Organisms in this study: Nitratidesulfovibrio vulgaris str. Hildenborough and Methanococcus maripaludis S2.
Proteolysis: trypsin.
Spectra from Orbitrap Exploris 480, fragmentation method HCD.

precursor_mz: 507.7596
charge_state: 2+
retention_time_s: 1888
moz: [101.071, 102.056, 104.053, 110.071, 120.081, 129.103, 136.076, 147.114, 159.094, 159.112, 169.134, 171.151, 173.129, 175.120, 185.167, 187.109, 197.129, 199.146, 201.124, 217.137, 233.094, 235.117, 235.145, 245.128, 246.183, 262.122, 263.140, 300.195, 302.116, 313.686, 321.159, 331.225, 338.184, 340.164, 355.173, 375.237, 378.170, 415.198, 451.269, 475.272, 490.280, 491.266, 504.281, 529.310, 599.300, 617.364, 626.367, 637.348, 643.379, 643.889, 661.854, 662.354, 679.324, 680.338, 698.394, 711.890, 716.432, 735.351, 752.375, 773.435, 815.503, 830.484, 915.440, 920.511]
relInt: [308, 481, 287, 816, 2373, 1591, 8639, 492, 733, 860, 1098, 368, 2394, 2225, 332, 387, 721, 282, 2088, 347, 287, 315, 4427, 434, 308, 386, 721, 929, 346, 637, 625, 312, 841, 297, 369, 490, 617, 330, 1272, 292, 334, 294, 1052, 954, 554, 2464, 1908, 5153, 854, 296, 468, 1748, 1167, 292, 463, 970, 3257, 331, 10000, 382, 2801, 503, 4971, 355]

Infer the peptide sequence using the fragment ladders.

Precursor at m/z 507.7596 and 2+, hence neutral mass 1013.505 Da.

The y series is read from the C-terminus and starts from water plus a proton (19.018):
y1 175.120: +156.102 = R
y2 338.184: +163.064 = Y
y3 451.269: +113.085 = L/I
y4 637.348: +186.079 = W
y5 752.375: +115.027 = D
y6 915.440: +163.065 = Y
Between the last y ion and the whole peptide (MH+): 99.07 = V

b series, N-terminal residue first, counted from a proton (1.007):
b2 263.140: +262.133 = possibly V + Y
b3 378.170: +115.030 = D

Match: VYDWLYR, calculated mass 1013.497 Da. The mass differences alone cannot distinguish L from I.

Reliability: high
Peak assignments:
* 136.08 = imm Y
* 159.09 = imm W
* 175.12 = y1
* 235.15 = a2
* 245.13 = b2-H2O
* 263.14 = b2
* 302.12 = DW internal
* 321.16 = y2-NH3
* 338.18 = y2
* 378.17 = b3
* 415.20 = DWL internal
* 451.27 = y3
* 637.35 = y4
* 735.35 = y5-NH3
* 752.38 = y5
* 915.44 = y6